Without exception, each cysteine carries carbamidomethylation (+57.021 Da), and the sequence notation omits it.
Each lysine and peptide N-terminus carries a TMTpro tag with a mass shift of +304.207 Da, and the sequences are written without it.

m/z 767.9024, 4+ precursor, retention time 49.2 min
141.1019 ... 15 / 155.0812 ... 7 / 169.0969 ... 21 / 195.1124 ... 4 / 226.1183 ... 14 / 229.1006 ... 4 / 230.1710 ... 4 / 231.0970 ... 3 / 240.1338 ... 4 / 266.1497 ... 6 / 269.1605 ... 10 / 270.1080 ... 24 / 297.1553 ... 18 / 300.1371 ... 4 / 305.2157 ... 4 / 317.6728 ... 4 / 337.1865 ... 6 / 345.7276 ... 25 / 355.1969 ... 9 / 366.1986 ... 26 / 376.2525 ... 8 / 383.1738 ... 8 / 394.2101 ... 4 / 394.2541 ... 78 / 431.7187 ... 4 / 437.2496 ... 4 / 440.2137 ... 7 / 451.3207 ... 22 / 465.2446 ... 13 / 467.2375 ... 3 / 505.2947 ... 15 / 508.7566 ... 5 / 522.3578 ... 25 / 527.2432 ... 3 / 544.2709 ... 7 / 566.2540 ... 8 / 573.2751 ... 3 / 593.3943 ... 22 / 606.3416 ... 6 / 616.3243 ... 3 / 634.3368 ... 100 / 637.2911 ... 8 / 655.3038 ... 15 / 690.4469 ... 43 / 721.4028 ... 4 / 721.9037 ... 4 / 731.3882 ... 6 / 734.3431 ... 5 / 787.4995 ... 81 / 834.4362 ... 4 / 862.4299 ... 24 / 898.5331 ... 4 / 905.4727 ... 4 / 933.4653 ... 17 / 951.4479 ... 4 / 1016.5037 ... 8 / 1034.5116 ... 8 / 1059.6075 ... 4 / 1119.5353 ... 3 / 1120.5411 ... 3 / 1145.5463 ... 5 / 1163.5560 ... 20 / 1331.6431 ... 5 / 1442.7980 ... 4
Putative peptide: AEEPMATEPAPAGAPGDLGSQPPAAK
Est. probability: 0.99
Modified residues: only the fixed ones
Molecular formula: C121[13C]14H216N30[15N]4O44S
Mass error: +0.8 ppm
Intensity explained: 84%
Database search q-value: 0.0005
Protein: Clustered mitochondria protein homolog (CLUH, O75153)
Taxon: Homo sapiens
Observed mass: 3067.580 Da
Order not shown by the fragments: P9-A10, P11-A14, P15-L18, G19-Q21
Peak labels: y1 451.3207, y2 522.3578, y3 593.3943, y4 690.4469, y4(2+) 345.7276, y5 787.4995, y5(2+) 394.2541, y8 1059.6075, y12(2+) 721.4028, b1 376.2525, b2 505.2947, b3 634.3368, b4 731.3882, b5 862.4299, b6 933.4653, b7 1034.5116, b8 1163.5560, b10 1331.6431, y6-NH3 898.5331, b3-H2O 616.3243, b7-H2O 1016.5037, b8-H2O 1145.5463, a3 606.3416, a5 834.4362, a6 905.4727, int(PA-CO) 141.1019, int(PG) 155.0812, int(PA) 169.0969, int(PP) 195.1124, int(QP) 226.1183, int(PM) 229.1006, int(TE) 231.0970, int(APA) 240.1338, int(PAP) 266.1497, int(PGD) 270.1080, int(APAG) 297.1553, int(PMA) 300.1371, int(PAPA) 337.1865, int(QPPA) 394.2101, int(PGDLG) 440.2137, int(PAPAGA) 465.2446, int(PGDLGS) 527.2432, tag ion 305.2157, y12(2+) M+1 721.9037

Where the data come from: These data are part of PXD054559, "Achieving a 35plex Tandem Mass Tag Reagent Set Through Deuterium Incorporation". This one is from Homo sapiens. Conditions of this sample: material: cells. Enzyme used for proteolysis: trypsin. Precursors were fragmented using HCD.